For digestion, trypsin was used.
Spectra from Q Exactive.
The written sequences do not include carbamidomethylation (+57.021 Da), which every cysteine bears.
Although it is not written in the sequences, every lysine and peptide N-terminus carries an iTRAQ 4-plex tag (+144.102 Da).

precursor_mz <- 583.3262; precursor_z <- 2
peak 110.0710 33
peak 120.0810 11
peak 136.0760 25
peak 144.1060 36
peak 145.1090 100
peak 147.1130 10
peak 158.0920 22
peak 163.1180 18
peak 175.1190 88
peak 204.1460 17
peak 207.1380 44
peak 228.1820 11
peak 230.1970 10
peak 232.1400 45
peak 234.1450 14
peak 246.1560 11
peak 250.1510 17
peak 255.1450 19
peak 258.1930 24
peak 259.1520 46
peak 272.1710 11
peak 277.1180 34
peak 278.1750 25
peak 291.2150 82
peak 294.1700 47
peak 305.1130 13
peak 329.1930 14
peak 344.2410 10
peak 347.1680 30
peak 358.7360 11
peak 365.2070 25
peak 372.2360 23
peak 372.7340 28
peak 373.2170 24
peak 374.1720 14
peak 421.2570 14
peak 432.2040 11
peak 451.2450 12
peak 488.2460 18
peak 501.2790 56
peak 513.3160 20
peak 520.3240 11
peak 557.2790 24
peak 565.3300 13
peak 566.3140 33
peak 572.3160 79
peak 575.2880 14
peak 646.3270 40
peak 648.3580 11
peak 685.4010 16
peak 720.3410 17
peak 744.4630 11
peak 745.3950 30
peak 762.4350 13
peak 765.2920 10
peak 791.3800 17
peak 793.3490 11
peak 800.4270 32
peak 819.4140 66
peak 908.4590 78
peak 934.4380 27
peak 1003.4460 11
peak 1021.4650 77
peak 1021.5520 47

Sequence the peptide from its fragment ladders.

Neutral precursor mass: 1164.638 Da, from m/z 583.3262 at charge 2+.

y series from the C-terminal end, starting value H2O + H+ (19.018):
y1 175.1190: +156.1012 = R
y2 246.1560: +71.0370 = A
y(n) 575.2880: +329.1320 = unidentified residues
y(n) 646.3270: +71.0390 = A
y(n) 745.3950: +99.0680 = V
y(n) 908.4590: +163.0640 = Y
Delta (MH+ - last y): 257.19 = L/I with the terminal +144.10

b ions, from the N-terminus, starting at a proton (1.007):
b1 258.1930: +257.1857 = L/I with the terminal +144.10
b2 421.2570: +163.0640 = Y
b3 520.3240: +99.0670 = V

Sequence with mass gaps: LYVA[329.1320]AR. Mass does not tell L from I, so L stands for either.

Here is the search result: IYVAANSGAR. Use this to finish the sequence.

329.1320 Da is ANSG, whose residues add up to 329.134.
Total: 1164.637 Da calculated, 1164.638 Da from the precursor.

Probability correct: 0.99
Annotated peaks: y1+ (175.1190) | y2+ (246.1560) | y6+ (575.2880) | y7+ (646.3270) | y8+ (745.3950) | y9+ (908.4590) | b1+ (258.1930) | b2+ (421.2570) | b3+ (520.3240) | y1-NH3+ (158.0920) | y6-H2O+ (557.2790) | a1+ (230.1970) | immonium Y (136.0760) | intact tag (145.1090)